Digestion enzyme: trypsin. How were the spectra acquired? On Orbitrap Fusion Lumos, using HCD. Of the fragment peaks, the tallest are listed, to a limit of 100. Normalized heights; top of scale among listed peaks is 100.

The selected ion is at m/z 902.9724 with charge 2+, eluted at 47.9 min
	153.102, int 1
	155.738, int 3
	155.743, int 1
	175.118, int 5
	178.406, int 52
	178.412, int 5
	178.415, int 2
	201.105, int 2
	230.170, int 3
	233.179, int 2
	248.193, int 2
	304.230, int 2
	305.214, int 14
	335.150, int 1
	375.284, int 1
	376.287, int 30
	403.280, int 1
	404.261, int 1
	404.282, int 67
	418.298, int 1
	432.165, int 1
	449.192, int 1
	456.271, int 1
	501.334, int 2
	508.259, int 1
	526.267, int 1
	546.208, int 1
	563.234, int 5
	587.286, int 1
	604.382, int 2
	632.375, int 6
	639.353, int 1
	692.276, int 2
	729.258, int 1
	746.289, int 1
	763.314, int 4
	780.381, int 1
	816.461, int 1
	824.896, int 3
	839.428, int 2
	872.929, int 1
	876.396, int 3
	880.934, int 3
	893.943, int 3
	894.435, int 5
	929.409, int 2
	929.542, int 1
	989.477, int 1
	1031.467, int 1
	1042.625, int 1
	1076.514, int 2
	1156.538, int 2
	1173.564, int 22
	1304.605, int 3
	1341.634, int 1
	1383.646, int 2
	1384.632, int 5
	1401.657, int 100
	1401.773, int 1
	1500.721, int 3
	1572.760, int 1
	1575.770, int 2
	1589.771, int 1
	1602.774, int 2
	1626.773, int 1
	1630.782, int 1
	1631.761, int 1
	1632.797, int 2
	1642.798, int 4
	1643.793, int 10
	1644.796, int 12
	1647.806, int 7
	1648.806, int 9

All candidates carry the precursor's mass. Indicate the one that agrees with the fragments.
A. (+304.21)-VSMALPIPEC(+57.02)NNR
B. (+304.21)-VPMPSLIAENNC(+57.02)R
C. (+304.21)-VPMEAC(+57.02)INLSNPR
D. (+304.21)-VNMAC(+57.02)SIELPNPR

Final answer: B, (+304.21)-VPMPSLIAENNC(+57.02)R. Matched b and y fragment ions: 5 for A, 19 for B, 8 for C and 3 for D.

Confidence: almost certain
Peak labels: {"1401.657": "y12", "404.282": "b1", "376.287": "a1", "1173.564": "y10", "305.214": "cleaved tag", "632.375": "b3", "175.118": "y1", "563.234": "y4", "1384.632": "y12-NH3", "763.314": "y6", "1304.605": "y11", "876.396": "y7", "1383.646": "y12-H2O", "1156.538": "y10-NH3", "692.276": "y5", "1076.514": "y9", "501.334": "b2", "604.382": "a3", "526.267": "int PMPSL", "449.192": "y3", "989.477": "y8", "587.286": "y10^2", "929.542": "b6", "746.289": "y6-NH3", "816.461": "b5", "1042.625": "b7", "335.150": "y2", "432.165": "y3-NH3", "639.353": "int PMPSLI", "546.208": "y4-NH3"}